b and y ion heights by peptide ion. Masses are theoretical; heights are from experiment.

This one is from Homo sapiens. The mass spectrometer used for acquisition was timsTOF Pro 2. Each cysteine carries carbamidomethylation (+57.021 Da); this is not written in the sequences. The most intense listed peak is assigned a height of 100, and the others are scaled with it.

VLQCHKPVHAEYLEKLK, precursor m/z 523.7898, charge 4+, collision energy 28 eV
Masse 213.160, Int. 46 = b2
Masse 260.197, Int. 43 = y2
Masse 388.292, Int. 21 = y3
Masse 461.766, Int. 83 = y7++
Masse 497.284, Int. 55 = y8++
Masse 501.249, Int. 13 = b4
Masse 517.334, Int. 28 = y4
Masse 550.295, Int. 81 = b9++
Masse 565.814, Int. 64 = y9++
Masse 585.814, Int. 100 = b10++
Masse 630.419, Int. 39 = y5
Masse 638.308, Int. 61 = b5
Masse 650.335, Int. 60 = b11++
Masse 663.874, Int. 47 = y11++
Masse 727.922, Int. 48 = y12++
Masse 731.867, Int. 48 = b12++
Masse 766.403, Int. 40 = b6
Masse 788.409, Int. 42 = b13++
Masse 793.482, Int. 40 = y6
Masse 796.451, Int. 58 = y13++
Masse 852.930, Int. 37 = b14++
Masse 863.456, Int. 43 = b7
Masse 876.467, Int. 61 = y14++
Masse 922.524, Int. 24 = y7
Masse 962.524, Int. 15 = b8
Masse 993.562, Int. 31 = y8
Masse 1130.620, Int. 30 = y9
Masse 1326.742, Int. 33 = y11

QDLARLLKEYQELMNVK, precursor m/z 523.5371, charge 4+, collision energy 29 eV
Masse 360.224, Int. 74 = y3
Masse 491.265, Int. 100 = y4
Masse 604.349, Int. 59 = y5
Masse 697.399, Int. 94 = b6
Masse 733.391, Int. 65 = y6
Masse 923.480, Int. 83 = b15++

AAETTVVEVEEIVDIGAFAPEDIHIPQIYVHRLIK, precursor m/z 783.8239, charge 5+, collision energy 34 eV
Masse 272.124, Int. 34 = b3
Masse 373.172, Int. 40 = b4
Masse 474.219, Int. 40 = b5
Masse 573.288, Int. 50 = b6
Masse 633.888, Int. 85 = y10++
Masse 666.441, Int. 40 = y5
Masse 672.356, Int. 40 = b7
Masse 765.509, Int. 30 = y6
Masse 801.399, Int. 50 = b8
Masse 900.467, Int. 62 = b9
Masse 937.536, Int. 30 = y15++
Masse 986.062, Int. 100 = y16++
Masse 1021.581, Int. 58 = y17++
Masse 1029.510, Int. 41 = b10
Masse 1095.115, Int. 29 = y18++
Masse 1130.634, Int. 47 = y19++
Masse 1158.552, Int. 25 = b11
Masse 1159.144, Int. 35 = y20++
Masse 1215.686, Int. 70 = y21++
Masse 1266.768, Int. 13 = y10
Masse 1271.637, Int. 19 = b12
Masse 1485.732, Int. 14 = b14

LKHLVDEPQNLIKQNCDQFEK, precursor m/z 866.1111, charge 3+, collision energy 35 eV
Masse 242.186, Int. 21 = b2
Masse 379.245, Int. 43 = b3
Masse 492.329, Int. 99 = b4
Masse 530.793, Int. 4 = b9++
Masse 551.282, Int. 26 = y4
Masse 587.814, Int. 53 = b10++
Masse 591.398, Int. 43 = b5
Masse 598.772, Int. 39 = y9++
Masse 644.356, Int. 51 = b11++
Masse 655.314, Int. 25 = y10++
Masse 666.309, Int. 25 = y5
Masse 700.898, Int. 100 = b12++
Masse 706.425, Int. 33 = b6
Masse 764.946, Int. 22 = b13++
Masse 768.877, Int. 36 = y12++
Masse 835.467, Int. 20 = b7
Masse 881.433, Int. 38 = y14++
Masse 940.383, Int. 30 = y7
Masse 945.954, Int. 88 = y15++
Masse 966.012, Int. 39 = b16++
Masse 1003.468, Int. 50 = y16++
Masse 1023.525, Int. 33 = b17++
Masse 1053.002, Int. 32 = y17++
Masse 1068.442, Int. 25 = y8
Masse 1087.555, Int. 38 = b18++
Masse 1109.544, Int. 46 = y18++
Masse 1161.089, Int. 39 = b19++
Masse 1174.621, Int. 26 = b10
Masse 1178.073, Int. 27 = y19++
Masse 1196.536, Int. 43 = y9
Masse 1225.610, Int. 28 = b20++
Masse 1287.706, Int. 4 = b11
Masse 1309.620, Int. 8 = y10
Masse 1528.885, Int. 18 = b13

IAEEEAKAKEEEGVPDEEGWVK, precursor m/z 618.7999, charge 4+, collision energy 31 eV
Masse 246.181, Int. 37 = y2
Masse 432.261, Int. 35 = y3
Masse 480.227, Int. 97 = y8++
Masse 489.282, Int. 24 = y4
Masse 529.761, Int. 38 = y9++
Masse 572.256, Int. 39 = b5
Masse 614.806, Int. 10 = b11++
Masse 618.325, Int. 100 = y5
Masse 643.293, Int. 12 = b6
Masse 679.328, Int. 59 = b12++
Masse 707.838, Int. 63 = b13++
Masse 747.367, Int. 37 = y6
Masse 757.373, Int. 40 = b14++
Masse 771.388, Int. 46 = b7
Masse 862.394, Int. 19 = y7
Masse 863.413, Int. 15 = b16++
Masse 927.934, Int. 34 = b17++
Masse 959.447, Int. 48 = y8
Masse 1080.011, Int. 19 = y19++

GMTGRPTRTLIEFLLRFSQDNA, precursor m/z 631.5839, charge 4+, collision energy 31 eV
Masse 534.215, Int. 34 = y5
Masse 536.290, Int. 34 = b10++
Masse 592.832, Int. 35 = b11++
Masse 657.353, Int. 100 = b12++
Masse 730.888, Int. 86 = b13++
Masse 787.430, Int. 30 = b14++
Masse 833.944, Int. 39 = y14++
Masse 950.469, Int. 15 = y8

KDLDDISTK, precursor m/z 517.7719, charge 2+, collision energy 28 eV
Masse 448.277, Int. 76 = y4
Masse 563.304, Int. 78 = y5
Masse 587.267, Int. 57 = b5
Masse 678.330, Int. 61 = y6
Masse 700.351, Int. 73 = b6
Masse 791.415, Int. 100 = y7
Masse 888.431, Int. 34 = b8
Masse 906.441, Int. 77 = y8

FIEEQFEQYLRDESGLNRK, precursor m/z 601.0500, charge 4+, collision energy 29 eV
Masse 261.160, Int. 24 = b2
Masse 337.701, Int. 2 = y6++
Masse 390.202, Int. 26 = b3
Masse 402.222, Int. 26 = y7++
Masse 417.257, Int. 16 = y3
Masse 519.245, Int. 36 = b4
Masse 530.341, Int. 2 = y4
Masse 537.786, Int. 21 = y9++
Masse 587.362, Int. 22 = y5
Masse 594.328, Int. 36 = y10++
Masse 647.304, Int. 16 = b5
Masse 674.394, Int. 12 = y6
Masse 675.860, Int. 41 = y11++
Masse 739.889, Int. 100 = y12++
Masse 794.372, Int. 23 = b6
Masse 803.437, Int. 34 = y7
Masse 804.410, Int. 57 = y13++
Masse 877.945, Int. 32 = y14++
Masse 918.464, Int. 9 = y8
Masse 923.415, Int. 14 = b7
Masse 941.974, Int. 17 = y15++
Masse 1006.495, Int. 20 = y16++
Masse 1051.473, Int. 22 = b8
Masse 1071.016, Int. 12 = y17++

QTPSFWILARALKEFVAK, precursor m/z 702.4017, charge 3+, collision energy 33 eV
Masse 230.114, Int. 100 = b2
Masse 566.846, Int. 39 = y10++
Masse 593.329, Int. 47 = y5
Masse 679.930, Int. 56 = y12++
Masse 721.424, Int. 35 = y6
Masse 772.969, Int. 43 = y13++
Masse 821.459, Int. 51 = b14++
Masse 846.503, Int. 38 = y14++
Masse 890.019, Int. 45 = y15++
Masse 938.546, Int. 78 = y16++
Masse 973.514, Int. 29 = b8
Masse 989.070, Int. 21 = y17++
Masse 1061.647, Int. 25 = y9

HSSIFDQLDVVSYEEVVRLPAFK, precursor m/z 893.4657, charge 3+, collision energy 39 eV
Masse 408.188, Int. 77 = b7++
Masse 425.214, Int. 57 = b4
Masse 465.300, Int. 62 = y8++
Masse 529.821, Int. 100 = y9++
Masse 571.777, Int. 63 = b10++
Masse 572.283, Int. 60 = b5
Masse 575.355, Int. 62 = y5
Masse 594.343, Int. 51 = y10++
Masse 664.828, Int. 70 = b12++
Masse 687.310, Int. 69 = b6
Masse 719.390, Int. 75 = y12++
Masse 731.456, Int. 50 = y6
Masse 818.459, Int. 88 = y14++
Masse 928.452, Int. 49 = b8
Masse 996.544, Int. 63 = y17++
Masse 1043.479, Int. 22 = b9
Masse 1054.057, Int. 83 = y18++
Masse 1058.636, Int. 33 = y9
Masse 1109.063, Int. 6 = b19++
Masse 1127.591, Int. 65 = y19++
Masse 1142.548, Int. 15 = b10
Masse 1184.133, Int. 52 = y20++
Masse 1187.678, Int. 61 = y10
Masse 1193.108, Int. 69 = b21++
Masse 1227.649, Int. 64 = y21++
Masse 1266.642, Int. 17 = b22++
Masse 1271.165, Int. 35 = y22++
Masse 1328.648, Int. 37 = b12
Masse 1437.774, Int. 33 = y12
Masse 1620.754, Int. 14 = b14

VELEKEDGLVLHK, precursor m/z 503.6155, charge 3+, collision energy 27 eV
Masse 284.172, Int. 5 = y2
Masse 397.256, Int. 10 = y3
Masse 496.324, Int. 15 = y4
Masse 519.801, Int. 35 = y9++
Masse 584.322, Int. 27 = y10++
Masse 640.864, Int. 55 = y11++
Masse 666.430, Int. 17 = y6
Masse 705.385, Int. 100 = y12++
Masse 781.457, Int. 13 = y7
Masse 900.431, Int. 8 = b8
Masse 910.499, Int. 20 = y8
Masse 1013.515, Int. 9 = b9
Masse 1038.594, Int. 13 = y9
Masse 1112.583, Int. 8 = b10
Masse 1167.637, Int. 9 = y10

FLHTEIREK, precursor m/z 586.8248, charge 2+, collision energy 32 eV
Masse 398.219, Int. 66 = b3
Masse 545.341, Int. 51 = y4
Masse 628.309, Int. 23 = b5
Masse 674.383, Int. 67 = y5
Masse 775.431, Int. 100 = y6
Masse 912.490, Int. 50 = y7

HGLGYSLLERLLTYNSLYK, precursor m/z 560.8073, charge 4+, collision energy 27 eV
Masse 310.176, Int. 35 = y2
Masse 365.193, Int. 12 = b4
Masse 423.260, Int. 26 = y3
Masse 444.727, Int. 3 = y7++
Masse 510.292, Int. 14 = y4
Masse 528.257, Int. 34 = b5
Masse 557.811, Int. 54 = y9++
Masse 563.804, Int. 35 = b10++
Masse 615.289, Int. 16 = b6
Masse 620.346, Int. 25 = b11++
Masse 624.335, Int. 13 = y5
Masse 676.888, Int. 39 = b12++
Masse 700.383, Int. 60 = y11++
Masse 727.412, Int. 30 = b13++
Masse 728.373, Int. 24 = b7
Masse 756.925, Int. 100 = y12++
Masse 787.398, Int. 21 = y6
Masse 813.467, Int. 27 = y13++
Masse 841.457, Int. 22 = b8
Masse 888.446, Int. 28 = y7
Masse 909.481, Int. 44 = b16++
Masse 966.023, Int. 28 = b17++